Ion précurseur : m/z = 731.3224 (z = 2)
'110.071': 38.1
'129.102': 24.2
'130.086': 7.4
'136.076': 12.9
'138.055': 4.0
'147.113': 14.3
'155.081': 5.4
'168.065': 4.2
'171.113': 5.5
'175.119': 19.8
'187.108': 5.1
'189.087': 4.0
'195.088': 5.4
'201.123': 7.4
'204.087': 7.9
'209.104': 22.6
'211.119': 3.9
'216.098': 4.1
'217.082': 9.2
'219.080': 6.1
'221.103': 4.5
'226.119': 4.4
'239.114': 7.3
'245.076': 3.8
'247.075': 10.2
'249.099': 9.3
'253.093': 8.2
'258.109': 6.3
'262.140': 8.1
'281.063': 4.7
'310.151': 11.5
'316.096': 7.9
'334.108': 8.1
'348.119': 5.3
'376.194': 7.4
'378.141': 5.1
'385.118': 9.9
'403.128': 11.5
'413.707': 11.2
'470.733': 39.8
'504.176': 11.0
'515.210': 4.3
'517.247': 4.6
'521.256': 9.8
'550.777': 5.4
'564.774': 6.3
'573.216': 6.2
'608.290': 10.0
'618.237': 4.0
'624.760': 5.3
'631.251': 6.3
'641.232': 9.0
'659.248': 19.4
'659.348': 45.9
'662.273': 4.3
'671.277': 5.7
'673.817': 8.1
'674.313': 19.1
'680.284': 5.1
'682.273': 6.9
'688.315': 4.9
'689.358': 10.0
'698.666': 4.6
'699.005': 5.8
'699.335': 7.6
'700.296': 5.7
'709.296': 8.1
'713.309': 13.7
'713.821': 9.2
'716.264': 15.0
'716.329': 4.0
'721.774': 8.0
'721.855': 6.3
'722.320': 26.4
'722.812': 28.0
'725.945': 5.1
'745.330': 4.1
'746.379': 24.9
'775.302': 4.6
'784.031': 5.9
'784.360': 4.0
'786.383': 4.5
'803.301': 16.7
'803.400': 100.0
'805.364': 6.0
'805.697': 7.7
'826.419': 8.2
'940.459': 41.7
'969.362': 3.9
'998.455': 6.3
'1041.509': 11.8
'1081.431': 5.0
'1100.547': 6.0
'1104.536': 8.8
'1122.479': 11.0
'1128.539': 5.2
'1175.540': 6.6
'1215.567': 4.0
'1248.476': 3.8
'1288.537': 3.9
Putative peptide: (+27.99)-SMSSTHGSPSVNSR
Reliability: 80%
Other possibilities: S(+27.99)MSSTHGSPSVNSR, probability 10%
Measured neutral mass: 1460.630 Da
Peak annotations (first sequence): y8+ at 803.400; y6+ at 659.348; y9+ at 940.459; y9++ at 470.733; H immonium at 110.071; prec-NH3++ at 722.812; prec-H2O++ at 722.320; y7+ at 746.379; y1+ at 175.119; b6+ at 659.248; b8+ at 803.301; b7+ at 716.264; y10+ at 1041.509; b4-H2O+ at 403.128; b5-H2O+ at 504.176; b2+ at 247.075; y12++ at 608.290; y10++ at 521.256; b6-H2O+ at 641.232; b3+ at 334.108; b3-H2O+ at 316.096; y3+ at 376.194; int TH at 239.114; y11++ at 564.774; a6+ at 631.251; a2+ at 219.080; int HG at 195.088; y11+ at 1128.539; int SV at 187.108; a8+ at 775.302; int TH-H2O at 221.103; int ST at 189.087; y12+ at 1215.567; int TH-CO at 211.119

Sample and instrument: Organism: Mus musculus. The study asks how SNAPIN promotes pancreatic beta cell growth. Flag-tagged SNAPIN or an empty vector was expressed in mouse Min6 beta cells and immunoprecipitated with Flag beads in triplicate, and the bound proteins were identified by LC-MS/MS to find SNAPIN-interacting proteins. Sample details: strain: Min6; material: pancreatic beta cell line cells; treatment: anti-Flag pull-down; extract: Flag immunoprecipitation eluate. Cleaved with trypsin. Instrument used: Orbitrap Fusion Lumos. Fragmentation used: HCD.